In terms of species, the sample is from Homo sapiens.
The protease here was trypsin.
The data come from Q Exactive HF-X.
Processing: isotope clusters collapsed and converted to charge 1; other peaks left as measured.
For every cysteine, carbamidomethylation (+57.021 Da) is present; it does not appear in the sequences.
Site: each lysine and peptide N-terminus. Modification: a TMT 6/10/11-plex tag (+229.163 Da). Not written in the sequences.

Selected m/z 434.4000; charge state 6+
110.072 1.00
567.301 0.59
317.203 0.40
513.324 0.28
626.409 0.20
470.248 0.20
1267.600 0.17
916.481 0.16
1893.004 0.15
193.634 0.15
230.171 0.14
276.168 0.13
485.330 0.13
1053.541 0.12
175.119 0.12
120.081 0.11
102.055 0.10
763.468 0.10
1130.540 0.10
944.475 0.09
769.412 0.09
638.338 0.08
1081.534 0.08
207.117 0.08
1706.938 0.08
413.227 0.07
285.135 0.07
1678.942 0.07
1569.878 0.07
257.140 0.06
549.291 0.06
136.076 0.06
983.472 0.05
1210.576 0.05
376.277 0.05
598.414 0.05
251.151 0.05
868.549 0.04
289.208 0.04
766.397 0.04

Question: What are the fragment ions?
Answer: 175.12 y1 | 276.17 y2 | 413.23 y3 | 207.12 y3^2 | 470.25 y4 | 567.30 y5 | 638.34 y6 | 766.40 y8 | 317.20 b1 | 513.32 b3 | 626.41 b4 | 763.47 b5 | 1569.88 b12 | 1706.94 b13 | 1893.00 b15 | 549.29 y5-18 | 289.21 a1 | 485.33 a3 | 598.41 a4 | 1678.94 a13 | 251.15 internal LH | 257.14 internal HF-28 | 285.14 internal HF | 102.06 imm(E) | 110.07 imm(H) | 120.08 imm(F) | 136.08 imm(Y) | 230.17 whole tag

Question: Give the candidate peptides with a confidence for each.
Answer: SPVLHFYVRPSGHEGAAPGHTR
Match probability: 0.99